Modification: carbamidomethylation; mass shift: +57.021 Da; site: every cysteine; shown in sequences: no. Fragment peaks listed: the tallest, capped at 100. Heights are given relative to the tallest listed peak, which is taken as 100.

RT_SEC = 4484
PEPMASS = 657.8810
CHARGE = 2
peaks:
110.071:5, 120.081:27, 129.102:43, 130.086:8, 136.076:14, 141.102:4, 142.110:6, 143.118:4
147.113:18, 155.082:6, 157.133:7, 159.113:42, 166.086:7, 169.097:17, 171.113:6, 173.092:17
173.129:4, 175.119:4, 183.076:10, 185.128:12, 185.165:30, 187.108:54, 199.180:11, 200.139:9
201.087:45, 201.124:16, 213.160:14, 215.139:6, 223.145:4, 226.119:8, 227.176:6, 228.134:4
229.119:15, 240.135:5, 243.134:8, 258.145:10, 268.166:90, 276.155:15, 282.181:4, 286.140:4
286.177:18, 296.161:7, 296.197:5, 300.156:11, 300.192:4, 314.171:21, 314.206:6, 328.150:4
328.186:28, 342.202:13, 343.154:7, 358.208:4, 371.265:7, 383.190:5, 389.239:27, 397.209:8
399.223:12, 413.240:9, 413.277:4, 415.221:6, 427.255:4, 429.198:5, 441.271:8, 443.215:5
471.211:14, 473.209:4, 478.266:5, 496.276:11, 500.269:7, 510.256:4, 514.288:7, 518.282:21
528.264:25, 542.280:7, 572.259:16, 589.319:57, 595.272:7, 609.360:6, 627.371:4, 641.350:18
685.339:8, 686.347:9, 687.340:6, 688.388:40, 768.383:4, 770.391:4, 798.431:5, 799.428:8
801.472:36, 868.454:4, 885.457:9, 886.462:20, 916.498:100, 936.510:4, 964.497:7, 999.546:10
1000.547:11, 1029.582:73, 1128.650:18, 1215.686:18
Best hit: VSVIDLVAEIEK
Confidence in the match: 99%
Runners-up: none in contention
Mods: none; Elemental formula: C59H103N13O20; Calculated monoisotopic mass: 1313.7442 Da; Mass error: +2.4 ppm; Share of listed intensity explained: 71%; Bond coverage: 11 of 11; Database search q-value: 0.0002; Order not fixed by the main ion series: none
Matched peaks:
916.50	y8
268.17	b3-H2O
1029.58	y9
589.32	y5
187.11	b2
201.09	int AE
129.10	y1-H2O
159.11	a2
688.39	y6
801.47	y7
185.17	int VI-CO
328.19	int VID
389.24	y3
314.17	int AEI
518.28	y4
286.18	b3
1128.65	y10
1215.69	y11
147.11	y1
169.10	b2-H2O
173.09	int AE-CO
201.12	int ID-CO
229.12	int ID
276.16	y2
213.16	int VI
342.20	int IDL
399.22	int DLVA
300.16	int VAE
496.28	b5-H2O
258.15	y2-H2O
183.08	int AE-H2O
413.24	int LVAE
243.13	int EI
130.09	y1-NH3
441.27	int VIDL
514.29	b5
500.27	y4-H2O
296.16	int AEI-H2O
215.14	int EI-CO
415.22	int SVID
171.11	int VA
609.36	b6-H2O
443.22	int AEIE
627.37	b6
300.19	int SVI
282.18	int SVI-H2O
143.12	int VA-CO

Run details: enzyme=trypsin. Acquisition details: instrument Orbitrap Exploris 480, fragmentation HCD.